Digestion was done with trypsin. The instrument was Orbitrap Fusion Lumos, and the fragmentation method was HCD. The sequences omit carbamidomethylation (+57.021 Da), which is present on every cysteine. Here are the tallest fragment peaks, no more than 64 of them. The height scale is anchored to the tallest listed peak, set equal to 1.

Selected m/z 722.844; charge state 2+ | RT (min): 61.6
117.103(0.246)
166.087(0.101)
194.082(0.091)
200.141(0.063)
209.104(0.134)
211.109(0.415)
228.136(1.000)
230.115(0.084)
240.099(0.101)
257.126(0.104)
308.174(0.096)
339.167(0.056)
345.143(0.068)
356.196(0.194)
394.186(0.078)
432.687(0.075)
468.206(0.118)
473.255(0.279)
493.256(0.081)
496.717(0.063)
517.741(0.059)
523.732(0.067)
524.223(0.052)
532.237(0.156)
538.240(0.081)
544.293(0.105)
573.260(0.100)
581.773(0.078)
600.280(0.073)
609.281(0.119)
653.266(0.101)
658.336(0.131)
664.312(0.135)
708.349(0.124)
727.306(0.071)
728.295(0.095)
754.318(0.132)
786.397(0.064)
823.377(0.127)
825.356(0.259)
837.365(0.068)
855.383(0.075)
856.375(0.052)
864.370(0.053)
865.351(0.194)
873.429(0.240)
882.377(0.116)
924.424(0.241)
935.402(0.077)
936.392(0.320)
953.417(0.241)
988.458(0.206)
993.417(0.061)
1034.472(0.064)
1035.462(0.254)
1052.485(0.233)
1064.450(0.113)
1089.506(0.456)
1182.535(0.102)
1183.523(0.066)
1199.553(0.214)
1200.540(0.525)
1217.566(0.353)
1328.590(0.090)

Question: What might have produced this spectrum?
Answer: VQQTDSQNAHAVF, 0.99

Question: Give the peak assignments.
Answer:
mz,ion
166.087,y1
473.255,y4
544.293,y5
658.336,y6
786.397,y7
873.429,y8
988.458,y9
1089.506,y10
1217.566,y11
609.281,y11 2+
228.136,b2
356.196,b3
1199.553,y11-H2O
1200.540,y11-NH3
600.280,y11-H2O 2+
1328.590,y12-NH3
664.312,y12-H2O 2+
211.109,b2-NH3
339.167,b3-NH3
581.773,b11-H2O 2+
200.141,a2
209.104,internal AH
230.115,internal QT
257.126,internal QQ
308.174,internal HAV
345.143,internal QTD
394.186,internal NAHA